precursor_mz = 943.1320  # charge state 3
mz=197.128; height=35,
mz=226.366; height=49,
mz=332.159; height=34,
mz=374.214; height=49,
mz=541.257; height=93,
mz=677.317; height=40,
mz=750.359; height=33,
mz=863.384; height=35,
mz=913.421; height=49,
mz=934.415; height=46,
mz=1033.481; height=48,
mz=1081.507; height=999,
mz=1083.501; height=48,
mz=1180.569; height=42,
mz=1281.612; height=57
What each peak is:
y3	374.214
y6	750.359
y7	913.421
y9	1081.507
y9++	541.257
y10	1180.569
y11	1281.612
b6	677.317
b8	863.384
b9	934.415
b10	1033.481
VP internal	197.128
PAY internal	332.159
Call: TAEDFLGEAVTEAVITVPAYFNDAQR, probability 90%
Modifications: none; Intensity explained: 94%; Bonds covered: 10 of 25; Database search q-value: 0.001; Order taken from the database: T1-L6, G7-E8, T11-I15, P18-A19, F21-D23, A24-R26

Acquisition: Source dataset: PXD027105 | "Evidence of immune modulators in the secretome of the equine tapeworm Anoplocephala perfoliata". Recorded for this sample: organism: Anoplocephala perfoliata; material: excretory-secretory products (culture supernatant of adult worms); medium: supplemented DMEM; time: 5 h in vitro maintenance. enzyme=trypsin. Acquired on Q Exactive HF.